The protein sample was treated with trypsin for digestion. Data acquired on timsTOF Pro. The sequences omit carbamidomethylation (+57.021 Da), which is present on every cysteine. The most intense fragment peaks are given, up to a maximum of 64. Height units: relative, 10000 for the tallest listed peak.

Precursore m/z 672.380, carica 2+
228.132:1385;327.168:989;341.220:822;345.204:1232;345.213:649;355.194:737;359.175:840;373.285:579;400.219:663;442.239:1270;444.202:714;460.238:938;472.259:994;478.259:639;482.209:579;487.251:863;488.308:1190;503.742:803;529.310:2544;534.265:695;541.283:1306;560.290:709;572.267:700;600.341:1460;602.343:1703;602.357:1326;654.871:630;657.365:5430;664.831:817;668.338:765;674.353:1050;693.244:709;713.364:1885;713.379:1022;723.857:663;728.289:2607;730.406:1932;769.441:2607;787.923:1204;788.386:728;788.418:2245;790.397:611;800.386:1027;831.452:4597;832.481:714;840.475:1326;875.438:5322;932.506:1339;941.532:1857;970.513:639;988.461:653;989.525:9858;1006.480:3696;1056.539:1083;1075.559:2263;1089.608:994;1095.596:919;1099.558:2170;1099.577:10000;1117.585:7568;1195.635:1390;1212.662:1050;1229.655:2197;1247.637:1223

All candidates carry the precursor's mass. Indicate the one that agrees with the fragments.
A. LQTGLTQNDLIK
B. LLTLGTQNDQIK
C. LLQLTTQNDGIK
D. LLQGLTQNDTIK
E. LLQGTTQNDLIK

Best fit: E

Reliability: 99%
Matched peaks: 373.285: y3; 488.308: y4; 602.357: y5; 730.406: y6; 831.452: y7; 932.506: y8; 989.525: y9; 1117.585: y10; 713.379: y6-NH3; 1099.577: y10-H2O; 1212.662: y11-H2O; 400.219: internal LQGT